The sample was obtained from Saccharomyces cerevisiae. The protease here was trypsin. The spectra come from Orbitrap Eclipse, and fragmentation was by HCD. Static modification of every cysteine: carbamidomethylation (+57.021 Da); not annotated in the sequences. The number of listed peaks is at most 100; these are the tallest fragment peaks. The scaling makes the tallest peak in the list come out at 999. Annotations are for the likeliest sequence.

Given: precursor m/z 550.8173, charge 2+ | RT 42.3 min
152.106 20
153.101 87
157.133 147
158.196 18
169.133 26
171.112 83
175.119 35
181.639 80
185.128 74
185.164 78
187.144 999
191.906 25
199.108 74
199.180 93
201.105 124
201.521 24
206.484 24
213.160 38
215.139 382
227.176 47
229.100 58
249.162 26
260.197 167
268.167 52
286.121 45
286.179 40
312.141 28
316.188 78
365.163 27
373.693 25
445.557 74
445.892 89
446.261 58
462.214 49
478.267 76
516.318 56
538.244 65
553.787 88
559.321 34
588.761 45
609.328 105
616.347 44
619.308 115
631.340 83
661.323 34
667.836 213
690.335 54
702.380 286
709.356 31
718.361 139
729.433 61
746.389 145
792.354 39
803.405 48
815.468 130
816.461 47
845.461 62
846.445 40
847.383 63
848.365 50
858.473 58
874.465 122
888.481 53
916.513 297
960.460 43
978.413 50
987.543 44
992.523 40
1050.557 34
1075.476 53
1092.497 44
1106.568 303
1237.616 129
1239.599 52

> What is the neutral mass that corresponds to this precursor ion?
Take the m/z, subtract 1.00728, multiply what remains by 2, and you get 1099.620 Da.

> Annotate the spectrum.
157.133 → a2
175.119 → y1
185.128 → b2
268.167 → b3-H2O
286.179 → b3
516.318 → y4
631.340 → y5
702.380 → y6
815.468 → y7
916.513 → y8

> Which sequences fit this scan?
- AITIADEVLR (0.99)

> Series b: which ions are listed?
b2 and b3.